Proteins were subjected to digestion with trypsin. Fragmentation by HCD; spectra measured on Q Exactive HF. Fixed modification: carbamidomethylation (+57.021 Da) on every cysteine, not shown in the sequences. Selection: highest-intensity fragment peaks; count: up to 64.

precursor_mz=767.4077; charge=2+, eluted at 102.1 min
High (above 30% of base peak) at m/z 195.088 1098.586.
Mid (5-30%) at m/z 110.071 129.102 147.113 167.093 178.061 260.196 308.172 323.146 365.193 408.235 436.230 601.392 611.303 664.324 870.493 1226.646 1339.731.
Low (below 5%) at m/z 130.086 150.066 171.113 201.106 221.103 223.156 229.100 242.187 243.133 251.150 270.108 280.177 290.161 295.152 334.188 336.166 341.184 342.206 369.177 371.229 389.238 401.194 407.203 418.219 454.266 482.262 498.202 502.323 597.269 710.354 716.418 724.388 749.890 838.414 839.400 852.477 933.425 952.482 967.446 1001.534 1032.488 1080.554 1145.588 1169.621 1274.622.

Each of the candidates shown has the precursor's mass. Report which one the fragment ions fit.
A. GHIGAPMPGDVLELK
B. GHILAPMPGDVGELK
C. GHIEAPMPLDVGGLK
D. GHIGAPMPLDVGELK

A, GHIGAPMPGDVLELK. In terms of matched b and y ions, the counts are 20 for A, 9 for B, 7 for C and 16 for D.

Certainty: almost certain
Assigned peaks: 110.071: imm. H, 129.102: y1-H2O, 130.086: y1-NH3, 147.113: y1, 167.093: a2, 171.113: IG internal, 195.088: b2, 201.106: PM-CO internal, 223.156: HI-CO internal, 229.100: PM internal, 242.187: y2-H2O, 243.133: LE internal, 251.150: HI internal, 260.196: y2, 270.108: PGD internal, 280.177: a3, 290.161: b3-H2O, 308.172: b3, 365.193: b4, 369.177: PGDV internal, 371.229: y3-H2O, 389.238: y3, 408.235: a5, 418.219: b5-H2O, 436.230: b5, 482.262: PGDVL internal, 498.202: PMPGD internal, 502.323: y4, 597.269: PMPGDV internal, 601.392: y5, 611.303: PGDVLE internal, 664.324: b7, 716.418: y6, 852.477: y8-H2O, 870.493: y8, 933.425: b10, 1001.534: y9, 1032.488: b11, 1098.586: y10, 1169.621: y11, 1226.646: y12, 1274.622: b13, 1339.731: y13